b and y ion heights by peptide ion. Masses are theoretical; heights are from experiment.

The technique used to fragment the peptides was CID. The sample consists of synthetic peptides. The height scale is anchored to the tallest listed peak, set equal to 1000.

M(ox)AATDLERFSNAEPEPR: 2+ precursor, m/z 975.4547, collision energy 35
272.172 <60> (y2)
290.117 <1> (b3)
391.165 <1> (b4)
401.214 <5> (y3)
450.215 <1> (y8(2+))
452.713 <2> (b8(2+))
498.267 <616> (y4)
506.192 <6> (b5)
526.247 <3> (b9(2+))
601.799 <224> (y10(2+))
619.276 <4> (b6)
627.310 <41> (y5)
662.304 <14> (b12(2+))
666.321 <24> (y11(2+))
698.347 <65> (y6)
722.863 <1000> (y12(2+))
726.825 <7> (b13(2+))
748.318 <23> (b7)
775.351 <8> (b14(2+))
780.376 <43> (y13(2+))
812.390 <28> (y7)
830.900 <27> (y14(2+))
839.872 <21> (b15(2+))
866.418 <60> (y15(2+))
888.399 <7> (b16(2+))
899.422 <56> (y8)
901.937 <83> (y16(2+))
904.419 <39> (b8)
1046.490 <112> (y9)
1051.488 <8> (b9)
1138.520 <14> (b10)
1202.591 <92> (y10)
1252.563 <27> (b11)
1323.600 <39> (b12)
1331.634 <9> (y11)
1444.718 <18> (y12)
1452.642 <581> (b13)
1549.695 <7> (b14)
1559.745 <2> (y13)
1660.792 <45> (y14)
1678.738 <497> (b15)
1731.830 <5> (y15)
1775.791 <14> (b16)
1802.867 <4> (y16)

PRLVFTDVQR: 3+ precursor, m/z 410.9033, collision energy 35
127.584 <3> (b2(2+))
152.092 <6> (y2(2+))
175.119 <72> (y1)
184.126 <8> (b3(2+))
201.627 <74> (y3(2+))
233.660 <85> (b4(2+))
254.161 <54> (b2)
259.140 <136> (y4(2+))
303.178 <601> (y2)
307.195 <462> (b5(2+))
309.664 <498> (y5(2+))
357.719 <615> (b6(2+))
367.245 <79> (b3)
383.198 <247> (y6(2+))
402.246 <739> (y3)
415.232 <24> (b7(2+))
432.732 <4> (y7(2+))
464.766 <228> (b8(2+))
466.314 <644> (b4)
489.274 <6> (y8(2+))
517.273 <1000> (y4)
528.795 <66> (b9(2+))
567.325 <77> (y9(2+))
613.382 <526> (b5)
618.321 <510> (y5)
714.430 <113> (b6)
765.389 <67> (y6)
829.457 <114> (b7)
864.457 <2> (y7)
928.525 <3> (b8)

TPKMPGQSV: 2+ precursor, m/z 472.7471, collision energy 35
199.108 <88> (b2)
205.118 <379> (y2)
306.662 <9> (b6(2+))
327.203 <82> (b3)
333.177 <27> (y3)
370.692 <180> (b7(2+))
373.697 <18> (y7(2+))
414.208 <1000> (b8(2+))
422.223 <665> (y8(2+))
458.243 <310> (b4)
487.251 <376> (y5)
555.296 <32> (b5)
612.317 <66> (b6)
618.292 <97> (y6)
740.376 <767> (b7)
746.387 <231> (y7)
827.408 <92> (b8)
843.439 <31> (y8)

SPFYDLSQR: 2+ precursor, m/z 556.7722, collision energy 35
175.119 <25> (y1)
185.092 <76> (b2)
252.150 <1> (y4(2+))
303.178 <65> (y2)
332.160 <284> (b3)
390.210 <298> (y3)
391.196 <39> (y6(2+))
464.730 <739> (y7(2+))
495.224 <213> (b4)
503.294 <333> (y4)
513.256 <536> (y8(2+))
610.251 <185> (b5)
618.321 <1000> (y5)
723.335 <103> (b6)
781.384 <858> (y6)
810.367 <32> (b7)
928.452 <579> (y7)
938.425 <46> (b8)
1025.505 <15> (y8)

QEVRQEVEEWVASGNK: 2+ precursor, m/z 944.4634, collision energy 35
318.177 <64> (y3)
357.177 <9> (b3)
405.209 <123> (y4)
476.246 <265> (y5)
510.243 <12> (y9(2+))
513.278 <44> (b4)
564.270 <66> (b9(2+))
575.315 <134> (y6)
624.299 <24> (y11(2+))
641.337 <35> (b5)
657.310 <98> (b10(2+))
706.844 <35> (b11(2+))
742.362 <52> (b12(2+))
761.394 <236> (y7)
766.379 <171> (y13(2+))
770.379 <158> (b6)
785.878 <28> (b13(2+))
814.389 <41> (b14(2+))
815.913 <1000> (y14(2+))
869.448 <151> (b7)
871.411 <91> (b15(2+))
880.434 <194> (y15(2+))
890.437 <221> (y8)
998.490 <134> (b8)
1019.479 <83> (y9)
1118.548 <109> (y10)
1127.533 <261> (b9)
1247.590 <26> (y11)
1313.612 <194> (b10)
1375.649 <38> (y12)
1412.680 <312> (b11)
1483.718 <229> (b12)
1531.750 <2> (y13)
1570.750 <59> (b13)
1627.771 <34> (b14)
1630.818 <11> (y14)
1741.814 <23> (b15)
1759.861 <10> (y15)

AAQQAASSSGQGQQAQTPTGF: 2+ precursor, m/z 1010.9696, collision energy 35
324.155 <24> (y3)
399.199 <60> (b4)
421.208 <797> (y4)
470.236 <97> (b5)
522.256 <738> (y5)
541.273 <277> (b6)
628.305 <143> (b7)
650.314 <152> (y6)
715.337 <121> (b8)
721.352 <215> (y7)
802.369 <146> (b9)
849.410 <264> (y8)
859.390 <41> (b10)
977.469 <69> (y9)
987.449 <389> (b11)
1034.490 <298> (y10)
1044.470 <64> (b12)
1162.549 <78> (y11)
1172.529 <267> (b13)
1219.570 <355> (y12)
1300.588 <351> (b14)
1306.602 <280> (y13)
1371.625 <277> (b15)
1393.634 <279> (y14)
1480.666 <531> (y15)
1499.683 <854> (b16)
1551.703 <146> (y16)
1600.731 <1000> (b17)
1622.740 <76> (y17)
1750.799 <23> (y18)

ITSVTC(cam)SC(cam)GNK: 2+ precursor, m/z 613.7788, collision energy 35
215.139 <201> (b2)
261.156 <33> (y2)
283.124 <22> (y5(2+))
302.171 <21> (b3)
318.177 <62> (y3)
401.239 <88> (b4)
413.663 <57> (y7(2+))
463.197 <20> (y8(2+))
478.208 <81> (y4)
502.287 <89> (b5)
506.713 <242> (y9(2+))
557.237 <201> (y10(2+))
565.240 <180> (y5)
662.318 <57> (b6)
725.271 <416> (y6)
749.350 <33> (b7)
826.318 <1000> (y7)
909.380 <35> (b8)
925.387 <190> (y8)
966.402 <19> (b9)
1012.419 <898> (y9)
1080.445 <51> (b10)
1113.466 <64> (y10)

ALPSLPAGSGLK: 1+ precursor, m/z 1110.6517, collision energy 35
317.218 <2> (y3)
369.213 <5> (b4)
404.250 <23> (y4)
461.272 <74> (y5)
482.297 <15> (b5)
532.309 <22> (y6)
579.350 <5> (b6)
629.362 <844> (y7)
650.387 <6> (b7)
707.409 <6> (b8)
742.446 <111> (y8)
794.441 <21> (b9)
829.478 <24> (y9)
851.462 <27> (b10)
926.531 <1000> (y10)
964.546 <63> (b11)
1039.615 <20> (y11)

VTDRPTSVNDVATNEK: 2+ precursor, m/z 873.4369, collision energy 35
276.155 <24> (y2)
316.150 <4> (b3)
390.198 <101> (y3)
472.251 <89> (b4)
491.246 <203> (y4)
495.249 <1> (y9(2+))
543.265 <57> (b10(2+))
562.283 <228> (y5)
569.304 <7> (b5)
589.288 <7> (y11(2+))
592.799 <34> (b11(2+))
628.318 <38> (b12(2+))
637.815 <12> (y12(2+))
661.352 <517> (y6)
670.352 <68> (b6)
678.841 <32> (b13(2+))
715.865 <626> (y13(2+))
735.863 <10> (b14(2+))
757.384 <47> (b7)
773.379 <44> (y14(2+))
776.378 <63> (y7)
800.384 <134> (b15(2+))
823.903 <64> (y15(2+))
856.452 <233> (b8)
890.421 <70> (y8)
970.495 <92> (b9)
989.490 <47> (y9)
1076.522 <50> (y10)
1085.522 <1000> (b10)
1177.570 <17> (y11)
1184.591 <478> (b11)
1255.628 <397> (b12)
1274.622 <200> (y12)
1356.675 <148> (b13)
1430.723 <2> (y13)
1470.718 <121> (b14)
1545.750 <1> (y14)
1599.761 <111> (b15)
1646.798 <1> (y15)

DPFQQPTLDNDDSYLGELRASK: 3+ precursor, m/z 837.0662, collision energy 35
234.145 <1> (y2)
287.687 <2> (y5(2+))
305.182 <1> (y3)
352.208 <1> (y6(2+))
360.155 <37> (b3)
380.719 <4> (y7(2+))
437.261 <3> (y8(2+))
461.283 <9> (y4)
488.214 <78> (b4)
518.793 <2> (y9(2+))
562.309 <23> (y10(2+))
574.367 <17> (y5)
616.273 <151> (b5)
619.822 <19> (y11(2+))
677.336 <11> (y12(2+))
703.410 <12> (y6)
713.325 <4> (b6)
734.357 <56> (y13(2+))
760.431 <66> (y7)
791.871 <67> (y14(2+))
814.373 <11> (b7)
848.413 <14> (y15(2+))
873.515 <18> (y8)
898.937 <24> (y16(2+))
927.457 <13> (b8)
947.463 <1000> (y17(2+))
1011.492 <190> (y18(2+))
1036.579 <6> (y9)
1042.484 <13> (b9)
1075.522 <81> (y19(2+))
1103.008 <6> (b19(2+))
1123.611 <21> (y10)
1138.527 <2> (b20(2+))
1149.056 <72> (y20(2+))
1156.527 <3> (b10)
1182.043 <9> (b21(2+))
1197.582 <3> (y21(2+))
1238.638 <8> (y11)
1271.554 <3> (b11)
1353.664 <2> (y12)
1386.581 <4> (b12)
1467.707 <5> (y13)
1473.613 <3> (b13)
1582.734 <1> (y14)
1636.676 <1> (b14)
1935.824 <1> (b17)

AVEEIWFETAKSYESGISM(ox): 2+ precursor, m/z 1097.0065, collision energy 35
366.169 <31> (y3)
423.191 <147> (y4)
429.198 <56> (b4)
509.232 <8> (y9(2+))
510.223 <419> (y5)
542.282 <97> (b5)
595.274 <19> (y11(2+))
639.265 <213> (y6)
696.346 <49> (b12(2+))
728.361 <186> (b6)
733.329 <12> (y13(2+))
777.877 <18> (b13(2+))
802.329 <169> (y7)
826.369 <47> (y14(2+))
875.430 <179> (b7)
882.911 <105> (y15(2+))
885.915 <35> (b15(2+))
889.361 <586> (y8)
914.425 <216> (b16(2+))
947.432 <62> (y16(2+))
970.967 <409> (b17(2+))
1004.472 <324> (b8)
1011.954 <24> (y17(2+))
1017.456 <771> (y9)
1061.488 <74> (y18(2+))
1088.493 <152> (y10)
1105.520 <85> (b9)
1176.557 <467> (b10)
1189.541 <351> (y11)
1304.652 <172> (b11)
1318.583 <285> (y12)
1391.684 <246> (b12)
1465.651 <287> (y13)
1554.747 <412> (b13)
1651.731 <244> (y14)
1683.790 <721> (b14)
1764.815 <24> (y15)
1770.822 <257> (b15)
1827.844 <96> (b16)
1893.858 <3> (y16)
1940.928 <1000> (b17)

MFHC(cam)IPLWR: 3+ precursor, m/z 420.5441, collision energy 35
175.119 <17> (y1)
181.103 <2> (y2(2+))
208.591 <2> (b3(2+))
279.116 <9> (b2)
286.171 <775> (y4(2+))
288.607 <14> (b4(2+))
342.713 <18> (y5(2+))
345.149 <355> (b5(2+))
361.198 <181> (y2)
393.675 <115> (b6(2+))
416.175 <3> (b3)
450.217 <67> (b7(2+))
474.282 <125> (y3)
491.258 <50> (y7(2+))
543.257 <8> (b8(2+))
564.792 <315> (y8(2+))
571.335 <1000> (y4)
576.206 <31> (b4)
684.419 <5> (y5)
689.290 <223> (b5)
786.343 <3> (b6)
844.450 <8> (y6)
899.427 <1> (b7)

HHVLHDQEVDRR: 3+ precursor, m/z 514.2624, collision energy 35
166.114 <159> (y2(2+))
175.119 <34> (y1)
223.627 <9> (y3(2+))
273.161 <27> (y4(2+))
275.125 <223> (b2)
331.220 <114> (y2)
370.185 <11> (b6(2+))
374.194 <16> (b3)
401.712 <376> (y6(2+))
434.215 <10> (b7(2+))
446.247 <8> (y3)
459.225 <42> (y7(2+))
487.278 <34> (b4)
498.736 <19> (b8(2+))
527.755 <55> (y8(2+))
545.315 <9> (y4)
548.270 <10> (b9(2+))
584.297 <233> (y9(2+))
605.784 <81> (b10(2+))
624.336 <3> (b5)
633.831 <1000> (y10(2+))
683.834 <55> (b11(2+))
702.361 <573> (y11(2+))
739.363 <142> (b6)
802.417 <17> (y6)
996.465 <9> (b8)
1210.560 <120> (b10)

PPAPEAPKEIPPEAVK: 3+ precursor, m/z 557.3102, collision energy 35
195.113 <29> (b2)
246.181 <8> (y2)
266.150 <47> (b3)
272.160 <3> (y5(2+))
317.218 <70> (y3)
320.687 <199> (y6(2+))
363.203 <3> (b4)
377.229 <27> (y7(2+))
394.719 <53> (b8(2+))
446.261 <39> (y4)
459.240 <199> (b9(2+))
492.245 <208> (b5)
505.798 <50> (y9(2+))
515.782 <479> (b10(2+))
543.314 <99> (y5)
563.282 <269> (b6)
564.308 <56> (b11(2+))
589.843 <242> (y11(2+))
640.366 <1000> (y6)
660.335 <47> (b7)
677.356 <385> (b13(2+))
702.890 <251> (y13(2+))
712.875 <155> (b14(2+))
738.409 <150> (y14(2+))
753.451 <222> (y7)
762.409 <242> (b15(2+))
786.935 <767> (y15(2+))
788.430 <196> (b8)
882.493 <159> (y8)
917.473 <27> (b9)
1010.588 <17> (y9)
1030.557 <77> (b10)
1107.641 <18> (y10)
1127.609 <1> (b11)
1178.678 <6> (y11)